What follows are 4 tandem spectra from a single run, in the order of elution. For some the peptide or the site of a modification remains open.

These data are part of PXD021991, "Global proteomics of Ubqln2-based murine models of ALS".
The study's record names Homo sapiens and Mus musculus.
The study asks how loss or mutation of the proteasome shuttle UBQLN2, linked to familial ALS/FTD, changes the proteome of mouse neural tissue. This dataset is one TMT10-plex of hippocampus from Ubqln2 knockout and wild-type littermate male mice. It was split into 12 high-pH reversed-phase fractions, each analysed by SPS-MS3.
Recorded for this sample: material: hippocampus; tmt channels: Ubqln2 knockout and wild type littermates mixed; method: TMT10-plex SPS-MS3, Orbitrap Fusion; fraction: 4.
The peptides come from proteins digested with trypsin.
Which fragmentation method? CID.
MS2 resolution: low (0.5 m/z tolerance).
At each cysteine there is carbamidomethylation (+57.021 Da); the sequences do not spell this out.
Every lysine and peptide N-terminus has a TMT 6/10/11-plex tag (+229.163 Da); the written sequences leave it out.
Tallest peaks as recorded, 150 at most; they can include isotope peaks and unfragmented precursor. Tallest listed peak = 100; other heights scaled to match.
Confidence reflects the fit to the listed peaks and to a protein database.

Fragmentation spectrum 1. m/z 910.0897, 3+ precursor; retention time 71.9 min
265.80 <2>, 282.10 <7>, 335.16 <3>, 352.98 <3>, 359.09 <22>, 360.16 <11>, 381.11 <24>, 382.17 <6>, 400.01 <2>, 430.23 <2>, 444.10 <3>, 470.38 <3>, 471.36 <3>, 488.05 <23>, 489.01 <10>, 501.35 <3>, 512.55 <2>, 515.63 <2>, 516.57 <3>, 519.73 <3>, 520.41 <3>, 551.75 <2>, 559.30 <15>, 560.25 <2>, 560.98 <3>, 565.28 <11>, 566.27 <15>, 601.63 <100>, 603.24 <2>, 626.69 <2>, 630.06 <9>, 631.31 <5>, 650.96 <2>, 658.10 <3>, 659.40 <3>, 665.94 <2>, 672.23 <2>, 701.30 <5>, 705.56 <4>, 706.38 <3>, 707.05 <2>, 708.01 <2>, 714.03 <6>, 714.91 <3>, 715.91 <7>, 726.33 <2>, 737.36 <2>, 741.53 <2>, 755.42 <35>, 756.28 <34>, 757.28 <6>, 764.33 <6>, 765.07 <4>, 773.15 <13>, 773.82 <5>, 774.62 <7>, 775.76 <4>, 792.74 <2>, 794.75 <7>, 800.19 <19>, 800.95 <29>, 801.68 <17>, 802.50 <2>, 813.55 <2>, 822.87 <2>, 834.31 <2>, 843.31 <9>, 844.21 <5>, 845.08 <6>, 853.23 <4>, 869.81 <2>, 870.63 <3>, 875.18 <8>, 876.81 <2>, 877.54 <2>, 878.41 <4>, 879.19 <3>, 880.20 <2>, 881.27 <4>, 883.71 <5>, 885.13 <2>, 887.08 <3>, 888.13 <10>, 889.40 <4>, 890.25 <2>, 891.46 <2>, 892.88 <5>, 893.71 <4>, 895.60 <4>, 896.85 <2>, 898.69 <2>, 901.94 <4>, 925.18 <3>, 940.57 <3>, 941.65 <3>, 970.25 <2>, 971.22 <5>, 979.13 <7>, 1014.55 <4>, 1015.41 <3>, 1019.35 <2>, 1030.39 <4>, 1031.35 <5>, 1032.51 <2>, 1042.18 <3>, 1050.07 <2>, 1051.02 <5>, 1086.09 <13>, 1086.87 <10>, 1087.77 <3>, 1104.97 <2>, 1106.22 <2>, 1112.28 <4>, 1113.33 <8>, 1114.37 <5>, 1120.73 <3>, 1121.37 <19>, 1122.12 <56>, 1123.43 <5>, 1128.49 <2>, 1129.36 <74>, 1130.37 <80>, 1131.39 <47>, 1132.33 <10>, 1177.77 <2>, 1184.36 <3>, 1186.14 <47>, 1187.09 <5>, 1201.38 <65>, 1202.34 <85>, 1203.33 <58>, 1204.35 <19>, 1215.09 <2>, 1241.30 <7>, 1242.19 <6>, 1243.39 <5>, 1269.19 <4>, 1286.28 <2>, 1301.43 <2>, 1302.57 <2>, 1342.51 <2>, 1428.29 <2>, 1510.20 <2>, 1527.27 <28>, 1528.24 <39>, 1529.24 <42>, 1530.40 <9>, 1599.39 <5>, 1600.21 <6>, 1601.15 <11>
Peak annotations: 359.09 (y3), 488.05 (y4), 559.30 (y5), 630.06 (y6), 701.30 (y7), 1201.38 (y12), 601.63 (y12++), 800.19 (y16++), 1186.14 (y23++), 658.10 (b4), 773.15 (b5), 1030.39 (b7), 1129.36 (b8), 565.28 (b8++), 1121.37 (b20++), 755.42 (b12-H2O++), 489.01 (y4 isotope), 560.25 (y5 isotope)
Likeliest peptide: QTAQDPCVPDSVPGCDAAAAEPSR
Assignment confidence: confident, 99%
Mods: only the fixed ones; Stretches of unproven order: T2-Q4, P6-C7, P9-V12, P13-A17, P22-R24

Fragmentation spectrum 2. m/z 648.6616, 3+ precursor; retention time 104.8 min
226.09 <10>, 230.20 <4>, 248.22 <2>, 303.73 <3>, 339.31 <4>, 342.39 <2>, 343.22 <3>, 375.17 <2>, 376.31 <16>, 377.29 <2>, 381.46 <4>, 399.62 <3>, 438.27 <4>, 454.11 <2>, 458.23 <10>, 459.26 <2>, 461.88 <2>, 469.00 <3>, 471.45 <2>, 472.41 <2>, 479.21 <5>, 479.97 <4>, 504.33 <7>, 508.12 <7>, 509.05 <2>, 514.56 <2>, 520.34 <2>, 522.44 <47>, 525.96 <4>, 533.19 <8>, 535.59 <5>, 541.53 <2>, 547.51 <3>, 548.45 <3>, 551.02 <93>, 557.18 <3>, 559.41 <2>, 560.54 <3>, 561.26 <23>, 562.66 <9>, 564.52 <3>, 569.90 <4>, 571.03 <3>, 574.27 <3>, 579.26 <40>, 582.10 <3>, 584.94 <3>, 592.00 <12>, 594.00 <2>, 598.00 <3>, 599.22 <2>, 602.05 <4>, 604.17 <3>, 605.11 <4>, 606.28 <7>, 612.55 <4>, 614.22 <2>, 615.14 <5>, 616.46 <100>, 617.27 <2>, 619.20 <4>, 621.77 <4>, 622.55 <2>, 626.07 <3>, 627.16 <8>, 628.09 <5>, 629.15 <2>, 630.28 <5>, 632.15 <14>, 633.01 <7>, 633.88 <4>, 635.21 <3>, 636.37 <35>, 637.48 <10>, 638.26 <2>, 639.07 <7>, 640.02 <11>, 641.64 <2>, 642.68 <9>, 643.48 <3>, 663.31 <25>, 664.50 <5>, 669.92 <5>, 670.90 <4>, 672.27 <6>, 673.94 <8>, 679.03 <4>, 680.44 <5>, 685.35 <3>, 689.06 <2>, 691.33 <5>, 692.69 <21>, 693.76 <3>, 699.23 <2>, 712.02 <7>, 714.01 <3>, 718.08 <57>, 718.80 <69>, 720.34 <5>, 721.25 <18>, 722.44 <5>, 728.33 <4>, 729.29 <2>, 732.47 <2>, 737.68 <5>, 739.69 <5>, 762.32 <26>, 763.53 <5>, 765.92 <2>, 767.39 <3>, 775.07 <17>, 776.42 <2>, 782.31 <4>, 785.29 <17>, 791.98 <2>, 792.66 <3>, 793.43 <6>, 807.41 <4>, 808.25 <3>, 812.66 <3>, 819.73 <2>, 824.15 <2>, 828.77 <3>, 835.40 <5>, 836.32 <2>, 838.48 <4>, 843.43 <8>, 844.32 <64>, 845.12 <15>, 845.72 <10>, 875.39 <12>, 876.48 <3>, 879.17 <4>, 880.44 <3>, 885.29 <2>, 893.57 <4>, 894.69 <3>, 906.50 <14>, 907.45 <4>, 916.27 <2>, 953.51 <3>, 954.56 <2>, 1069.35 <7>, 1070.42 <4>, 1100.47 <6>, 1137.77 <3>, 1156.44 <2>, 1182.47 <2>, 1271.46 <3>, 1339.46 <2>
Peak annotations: 606.28 (y4), 663.31 (y5), 762.32 (y6), 875.39 (y7), 1100.47 (y9), 551.02 (y9++), 343.22 (b1), 844.32 (b5), 1182.47 (b8), 592.00 (b8++), 614.22 (b3-H2O), 632.15 (b3 or b9-H2O++), 642.68 (parent-H2O+++), 664.50 (y5 isotope), 876.48 (y7 isotope)
Likeliest peptide: LECPDPQIVGHYMR
Assignment confidence: confident, 98%
Mods: only the fixed ones; Stretches of unproven order: E2-D5, P6-Q7, H11-R14

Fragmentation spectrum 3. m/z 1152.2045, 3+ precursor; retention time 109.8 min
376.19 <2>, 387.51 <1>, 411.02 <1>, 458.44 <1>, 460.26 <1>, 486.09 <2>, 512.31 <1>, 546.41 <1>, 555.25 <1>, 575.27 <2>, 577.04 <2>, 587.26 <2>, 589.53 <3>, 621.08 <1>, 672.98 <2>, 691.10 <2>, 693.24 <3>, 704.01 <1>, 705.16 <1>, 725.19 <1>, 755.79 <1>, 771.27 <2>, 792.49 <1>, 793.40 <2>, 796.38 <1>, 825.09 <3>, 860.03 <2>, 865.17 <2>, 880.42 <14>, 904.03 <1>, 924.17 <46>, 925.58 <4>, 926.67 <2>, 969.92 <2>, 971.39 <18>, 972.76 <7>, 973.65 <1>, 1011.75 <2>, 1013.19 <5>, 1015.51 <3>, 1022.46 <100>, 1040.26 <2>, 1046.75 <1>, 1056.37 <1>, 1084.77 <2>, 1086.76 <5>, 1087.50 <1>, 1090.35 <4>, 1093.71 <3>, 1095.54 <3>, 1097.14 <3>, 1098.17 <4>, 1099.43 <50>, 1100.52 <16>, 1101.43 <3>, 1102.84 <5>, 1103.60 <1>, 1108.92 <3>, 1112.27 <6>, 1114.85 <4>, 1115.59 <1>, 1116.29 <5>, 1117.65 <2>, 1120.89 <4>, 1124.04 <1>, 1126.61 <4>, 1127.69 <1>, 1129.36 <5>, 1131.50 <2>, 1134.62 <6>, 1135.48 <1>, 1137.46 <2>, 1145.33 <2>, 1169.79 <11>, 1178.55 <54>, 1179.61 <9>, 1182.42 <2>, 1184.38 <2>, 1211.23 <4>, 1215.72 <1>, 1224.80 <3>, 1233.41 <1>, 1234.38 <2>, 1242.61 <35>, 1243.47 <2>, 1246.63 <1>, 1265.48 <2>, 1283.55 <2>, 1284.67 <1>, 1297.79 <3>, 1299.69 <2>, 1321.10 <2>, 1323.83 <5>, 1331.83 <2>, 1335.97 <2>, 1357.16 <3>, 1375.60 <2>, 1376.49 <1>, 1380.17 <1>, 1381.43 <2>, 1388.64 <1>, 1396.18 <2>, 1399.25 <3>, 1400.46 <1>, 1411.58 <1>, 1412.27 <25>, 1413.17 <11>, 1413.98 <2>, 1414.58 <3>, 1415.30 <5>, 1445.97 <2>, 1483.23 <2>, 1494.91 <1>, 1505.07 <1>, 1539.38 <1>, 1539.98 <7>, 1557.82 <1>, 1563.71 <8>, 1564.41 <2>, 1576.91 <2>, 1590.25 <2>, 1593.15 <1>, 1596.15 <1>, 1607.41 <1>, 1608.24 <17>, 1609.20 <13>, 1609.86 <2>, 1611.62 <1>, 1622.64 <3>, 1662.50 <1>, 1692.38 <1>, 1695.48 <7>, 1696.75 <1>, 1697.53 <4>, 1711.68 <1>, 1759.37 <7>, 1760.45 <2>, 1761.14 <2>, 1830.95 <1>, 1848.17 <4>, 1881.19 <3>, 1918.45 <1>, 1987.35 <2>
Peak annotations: 1022.46 (y7), 880.42 (y13++), 924.17 (y14++), 1178.55 (y19++), 1242.61 (y20++), 1563.71 (y26++), 971.39 (b7), 1099.43 (b8), 1412.27 (b11), 1169.79 (y19-H2O++ or y19-NH3++), 1100.52 (b8 isotope), 1413.17 (b11 isotope)
Likeliest peptide: VMDEPAVQPSEPVSPSCDYDTETDEAK
Assignment confidence: confident, 99%
Mods: only the fixed ones; Stretches of unproven order: M2-V7, P9-E11, P12-V13, P15-D20, T21-K27

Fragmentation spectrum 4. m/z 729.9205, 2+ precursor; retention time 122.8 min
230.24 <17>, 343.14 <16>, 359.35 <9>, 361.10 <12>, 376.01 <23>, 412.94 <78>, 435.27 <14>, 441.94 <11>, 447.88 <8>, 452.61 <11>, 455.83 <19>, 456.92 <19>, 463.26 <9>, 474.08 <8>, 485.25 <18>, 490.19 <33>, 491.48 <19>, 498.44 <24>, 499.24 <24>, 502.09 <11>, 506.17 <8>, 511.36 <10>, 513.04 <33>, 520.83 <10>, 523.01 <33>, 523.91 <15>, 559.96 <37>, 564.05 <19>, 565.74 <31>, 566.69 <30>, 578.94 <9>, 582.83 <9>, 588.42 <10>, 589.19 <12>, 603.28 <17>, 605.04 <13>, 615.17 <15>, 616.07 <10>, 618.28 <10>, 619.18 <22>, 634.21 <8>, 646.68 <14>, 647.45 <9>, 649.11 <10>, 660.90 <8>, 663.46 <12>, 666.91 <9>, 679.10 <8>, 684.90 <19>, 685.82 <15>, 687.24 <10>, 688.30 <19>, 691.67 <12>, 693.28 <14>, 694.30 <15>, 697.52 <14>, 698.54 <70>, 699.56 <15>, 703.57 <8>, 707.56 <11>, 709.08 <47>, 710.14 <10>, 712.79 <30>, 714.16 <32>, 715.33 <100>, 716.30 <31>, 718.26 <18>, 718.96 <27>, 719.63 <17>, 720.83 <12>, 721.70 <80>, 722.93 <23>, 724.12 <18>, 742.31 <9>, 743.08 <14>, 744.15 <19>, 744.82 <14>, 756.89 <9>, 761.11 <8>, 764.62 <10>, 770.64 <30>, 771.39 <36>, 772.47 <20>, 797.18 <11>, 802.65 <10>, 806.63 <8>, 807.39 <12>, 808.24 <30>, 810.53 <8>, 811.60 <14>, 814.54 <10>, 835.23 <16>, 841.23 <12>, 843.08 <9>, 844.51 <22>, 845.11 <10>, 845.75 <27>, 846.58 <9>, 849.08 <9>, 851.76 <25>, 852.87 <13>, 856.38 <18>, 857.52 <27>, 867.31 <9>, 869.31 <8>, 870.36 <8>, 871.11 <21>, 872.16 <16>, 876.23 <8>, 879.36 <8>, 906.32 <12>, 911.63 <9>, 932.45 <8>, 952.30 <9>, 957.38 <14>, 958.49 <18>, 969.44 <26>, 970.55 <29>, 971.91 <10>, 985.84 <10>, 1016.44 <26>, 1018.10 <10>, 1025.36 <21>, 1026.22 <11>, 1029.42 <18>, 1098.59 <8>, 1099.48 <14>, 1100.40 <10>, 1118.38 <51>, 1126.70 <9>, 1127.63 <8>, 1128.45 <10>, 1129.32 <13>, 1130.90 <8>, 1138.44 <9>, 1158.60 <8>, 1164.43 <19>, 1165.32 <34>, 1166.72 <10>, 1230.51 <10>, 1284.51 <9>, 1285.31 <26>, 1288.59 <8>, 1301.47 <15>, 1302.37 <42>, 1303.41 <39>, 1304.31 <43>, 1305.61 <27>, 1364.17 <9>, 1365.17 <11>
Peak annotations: 502.09 (y4), 856.38 (y7), 969.44 (y8), 1098.59 (y9), 361.10 (b1), 490.19 (b2), 603.28 (b3), 844.51 (b5), 698.54 (b4-H2O), 485.25 (y4-NH3 or y8++), 699.56 (b4-H2O isotope)
Likeliest peptide: MELLQIAQQR
Assignment confidence: possible, 55%
Other contenders: MELLQLAQQR (unlikely, 30%)
I/L variants: identical fragment masses.